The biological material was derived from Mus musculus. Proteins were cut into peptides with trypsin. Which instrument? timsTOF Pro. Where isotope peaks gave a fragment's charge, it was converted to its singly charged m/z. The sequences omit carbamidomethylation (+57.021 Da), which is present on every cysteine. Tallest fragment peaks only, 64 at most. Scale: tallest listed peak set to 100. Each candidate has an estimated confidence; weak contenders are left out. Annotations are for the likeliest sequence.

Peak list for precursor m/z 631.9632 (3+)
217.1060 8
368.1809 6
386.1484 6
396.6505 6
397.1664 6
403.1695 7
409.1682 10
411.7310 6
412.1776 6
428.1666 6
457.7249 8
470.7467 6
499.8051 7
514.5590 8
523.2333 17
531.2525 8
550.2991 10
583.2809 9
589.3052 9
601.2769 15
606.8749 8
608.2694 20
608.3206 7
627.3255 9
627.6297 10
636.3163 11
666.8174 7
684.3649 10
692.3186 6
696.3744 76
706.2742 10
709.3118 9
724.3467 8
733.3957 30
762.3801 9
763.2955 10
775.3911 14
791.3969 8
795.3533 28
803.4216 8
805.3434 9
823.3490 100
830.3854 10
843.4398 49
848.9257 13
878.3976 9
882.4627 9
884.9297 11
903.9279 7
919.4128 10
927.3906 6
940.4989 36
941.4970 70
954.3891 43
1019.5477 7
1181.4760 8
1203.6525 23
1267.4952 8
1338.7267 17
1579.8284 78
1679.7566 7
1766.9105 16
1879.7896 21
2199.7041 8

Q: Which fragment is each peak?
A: 397.1664 = b3, 403.1695 = b7-H2O^2+, 412.1776 = b7^2+, 470.7467 = y8^2+, 523.2333 = internal-MPFF, 636.3163 = internal-PFFMI, 692.3186 = y12-NH3^2+, 696.3744 = y6, 709.3118 = b6, 795.3533 = b13^2+, 805.3434 = b7-H2O, 823.3490 = b7, 843.4398 = y7, 940.4989 = y8, 954.3891 = b8, 1181.4760 = b10-NH3

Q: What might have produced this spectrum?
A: VCHPNTNMPFFMISAK
Est. probability: 0.99

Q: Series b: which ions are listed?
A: b3, b6, b7, b8 and b13.

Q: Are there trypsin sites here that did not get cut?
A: None were missed.

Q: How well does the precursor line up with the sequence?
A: The deviation from the calculated m/z of 631.9651 is -3.1 ppm.